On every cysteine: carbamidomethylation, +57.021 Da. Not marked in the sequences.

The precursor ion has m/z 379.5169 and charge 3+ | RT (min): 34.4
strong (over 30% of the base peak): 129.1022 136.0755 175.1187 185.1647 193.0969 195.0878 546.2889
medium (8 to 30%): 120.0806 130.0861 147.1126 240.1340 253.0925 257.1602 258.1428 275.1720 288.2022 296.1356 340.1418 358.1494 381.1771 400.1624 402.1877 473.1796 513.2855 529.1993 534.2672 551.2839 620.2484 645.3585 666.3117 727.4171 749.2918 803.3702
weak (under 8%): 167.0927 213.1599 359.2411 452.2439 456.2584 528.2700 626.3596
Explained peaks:
y1 +K: 147.1126
y2 +Q: 275.1720
y4 +FE: 551.2839
y5 +D: 666.3117
y6 +H: 803.3702
y6++: 402.1877
y1-H2O: 129.1022
y1-NH3: 130.0861
y2-H2O: 257.1602
y2-NH3: 258.1428
internal-GYH: 358.1494
internal-HDF: 400.1624
internal-GYHD: 473.1796
F immonium: 120.0806
Y immonium: 136.0755
Leading candidate: IGYHDFEQK
Estimated confidence: near certain, 99%
Mods: none; Chemical formula: C52H73N13O16; Theoretical neutral mass: 1135.5298 Da; Precursor mass error: -0.8 ppm; Explained intensity: 46%; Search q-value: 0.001; From protein: 2-methylisocitrate lyase (prpB, Q1LN06); Position in protein: 283-291; Species: Cupriavidus metallidurans; Observed mass: 1135.529 Da; Residues the ladder does not order: I1-Y3, F6-E7

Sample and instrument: Source organism: Cupriavidus metallidurans CH34. Sample conditions: medium: Tris-buffered mineral salt medium with sodium gluconate. The digesting enzyme was trypsin. Fragmentation was carried out by HCD, with Orbitrap Exploris 480 as the instrument.